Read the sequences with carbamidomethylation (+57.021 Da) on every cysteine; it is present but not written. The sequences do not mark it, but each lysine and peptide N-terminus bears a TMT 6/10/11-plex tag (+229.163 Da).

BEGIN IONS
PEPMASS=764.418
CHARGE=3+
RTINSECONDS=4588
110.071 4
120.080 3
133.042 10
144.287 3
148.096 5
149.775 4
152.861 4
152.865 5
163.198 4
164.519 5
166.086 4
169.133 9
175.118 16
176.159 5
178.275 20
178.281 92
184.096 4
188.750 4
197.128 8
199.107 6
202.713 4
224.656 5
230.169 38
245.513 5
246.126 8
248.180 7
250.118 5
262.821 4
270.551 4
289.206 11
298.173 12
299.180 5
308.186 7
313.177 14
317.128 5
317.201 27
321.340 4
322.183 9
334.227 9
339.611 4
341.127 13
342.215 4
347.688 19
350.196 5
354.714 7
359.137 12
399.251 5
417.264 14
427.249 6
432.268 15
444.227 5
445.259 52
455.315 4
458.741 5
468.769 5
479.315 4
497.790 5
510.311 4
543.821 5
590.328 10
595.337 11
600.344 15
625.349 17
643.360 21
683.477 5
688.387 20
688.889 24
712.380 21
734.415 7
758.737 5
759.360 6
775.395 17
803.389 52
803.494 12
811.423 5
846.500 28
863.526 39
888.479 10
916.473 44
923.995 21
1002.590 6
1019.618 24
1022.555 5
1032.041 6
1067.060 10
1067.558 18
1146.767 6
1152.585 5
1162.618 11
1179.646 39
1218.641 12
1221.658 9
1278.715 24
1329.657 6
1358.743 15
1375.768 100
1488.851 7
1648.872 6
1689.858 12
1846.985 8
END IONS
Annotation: {"175.118": "y1", "863.526": "y5", "432.268": "y5^2", "1019.618": "y7", "510.311": "y7^2", "1179.646": "y8", "590.328": "y8^2", "1278.715": "y9", "1375.768": "y10", "688.387": "y10^2", "1488.851": "y11", "1648.872": "y12", "1846.985": "y14", "923.995": "y14^2", "317.201": "b1", "445.259": "b2", "643.360": "b4", "803.389": "b5", "916.473": "b6", "846.500": "y5-NH3", "1002.590": "y7-NH3", "1162.618": "y8-NH3", "1358.743": "y10-NH3", "427.249": "b2-H2O", "625.349": "b4-H2O", "289.206": "a1", "417.264": "a2", "775.395": "a5", "888.479": "a6", "758.737": "precursor-NH3^3", "169.133": "int. PV-CO", "197.128": "int. PV", "199.107": "int. PT", "317.128": "int. VCG", "341.127": "int. PTC-H2O", "359.137": "int. PTC", "455.315": "int. PK", "120.080": "Imm-F", "133.042": "Imm-C(cam)", "230.169": "tag ion", "688.889": "y10^2 iso1"}
Candidate peptides:
1. SQPTCLPVCGVPKFSR [99%]
Calculated monoisotopic mass: 2290.2332 Da
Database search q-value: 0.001
Precursor neutral mass: 2290.232 Da
Order taken from the database: P3-T4, G10-V11, P12-S15

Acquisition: The study's record names Canis lupus familiaris and Angiostrongylus vasorum. Sample conditions: material: plasma (citrate); health: healthy; tmt channels: Angiostrongylus vasorum ESP-treated and PBS control, 5 dogs each; extract: post-polymer N-terminal peptides (TAILS). Protease used: trypsin. Fragment spectra were generated by HCD and measured on Orbitrap Fusion Lumos.